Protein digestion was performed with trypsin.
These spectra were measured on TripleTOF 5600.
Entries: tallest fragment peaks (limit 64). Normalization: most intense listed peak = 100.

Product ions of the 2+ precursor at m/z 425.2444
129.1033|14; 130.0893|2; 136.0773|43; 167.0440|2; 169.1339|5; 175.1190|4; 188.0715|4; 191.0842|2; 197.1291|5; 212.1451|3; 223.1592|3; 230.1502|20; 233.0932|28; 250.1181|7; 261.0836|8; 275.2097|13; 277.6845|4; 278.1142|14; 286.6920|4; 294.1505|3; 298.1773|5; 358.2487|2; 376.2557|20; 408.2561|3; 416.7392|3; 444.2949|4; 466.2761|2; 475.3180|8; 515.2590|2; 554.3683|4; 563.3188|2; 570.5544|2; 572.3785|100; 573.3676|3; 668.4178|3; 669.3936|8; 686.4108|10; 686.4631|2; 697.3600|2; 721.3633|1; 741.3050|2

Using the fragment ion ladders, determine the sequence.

Precursor at m/z 425.2444 and 2+, hence neutral mass 848.474 Da.

y series, C-terminal end first, starting from the mass of water plus a proton (19.018):
y2 275.2097: +256.1919 = maybe K + K
y3 376.2557: +101.0460 = T
y4 475.3180: +99.0623 = V
y5 572.3785: +97.0605 = P
y6 686.4108: +114.0323 = N
End of the y ladder to MH+: 163.07 = Y

Partial sequence: YNPVT[256.1919 Da].

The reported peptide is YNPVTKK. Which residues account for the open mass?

Gap 256.1919 -> KK (256.190)
Its calculated mass is 848.476 Da, and the precursor gives 848.474.

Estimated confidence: 99%
Peak labels: y(5) (572.3785), immonium Y (136.0773), int TK (230.1502), y(3) (376.2557), b(2) (278.1142), y(1)-H2O (129.1033), y(2) (275.2097), y(6) (686.4108), y(4) (475.3180), b(2)-NH3 (261.0836), y(6)-NH3 (669.3936), a(2) (250.1181), int PV (197.1291), int PVT (298.1773), int PV-CO (169.1339), y(5)-H2O (554.3683), y(5)-H2O 2+ (277.6845), y(5) 2+ (286.6920), precursor-NH3 2+ (416.7392), y(6)-H2O (668.4178), y(3)-H2O (358.2487)